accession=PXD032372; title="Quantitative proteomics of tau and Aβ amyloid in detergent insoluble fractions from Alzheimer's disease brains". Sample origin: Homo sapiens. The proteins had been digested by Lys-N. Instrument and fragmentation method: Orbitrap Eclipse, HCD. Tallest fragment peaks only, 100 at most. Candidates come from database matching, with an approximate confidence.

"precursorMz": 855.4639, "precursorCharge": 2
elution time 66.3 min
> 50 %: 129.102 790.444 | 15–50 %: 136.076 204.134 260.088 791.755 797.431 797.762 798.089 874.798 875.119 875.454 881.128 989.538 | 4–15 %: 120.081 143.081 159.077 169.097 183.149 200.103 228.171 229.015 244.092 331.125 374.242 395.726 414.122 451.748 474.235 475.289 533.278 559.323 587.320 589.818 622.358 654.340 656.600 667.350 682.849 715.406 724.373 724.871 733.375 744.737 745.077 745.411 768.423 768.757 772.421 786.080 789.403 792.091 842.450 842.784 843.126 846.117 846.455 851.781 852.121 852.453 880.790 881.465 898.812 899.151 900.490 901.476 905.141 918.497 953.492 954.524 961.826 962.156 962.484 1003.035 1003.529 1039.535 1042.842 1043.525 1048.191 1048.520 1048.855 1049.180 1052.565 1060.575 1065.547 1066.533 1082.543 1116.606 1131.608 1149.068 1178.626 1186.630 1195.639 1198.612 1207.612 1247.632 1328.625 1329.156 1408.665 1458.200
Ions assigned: 1195.639 = y10, 789.403 = b7, 451.748 = b8 2+ +I, 1065.547 = b9 +Y, 533.278 = b9 2+, 1178.626 = b10 +L, 589.818 = b10 2+, 654.340 = b11 2+ +E, 682.849 = b12 2+ +G, 733.375 = b13 2+ +T, 790.444 = y7-H2O, 1048.520 = b9-NH3, 724.373 = b13-H2O 2+, 724.871 = b13-NH3 2+, 846.455 = precursor-H2O 2+, 136.076 = immonium Y
Best hit: KALSDHHIYLEGTLL (secure, 99%)
Precursor error: -0.9 ppm | Matched intensity: 19% | Protein: Fructose-bisphosphate aldolase A (ALDOA, P04075) | Protein's organism: Homo sapiens | Order not fixed by the main ion series: K1-D5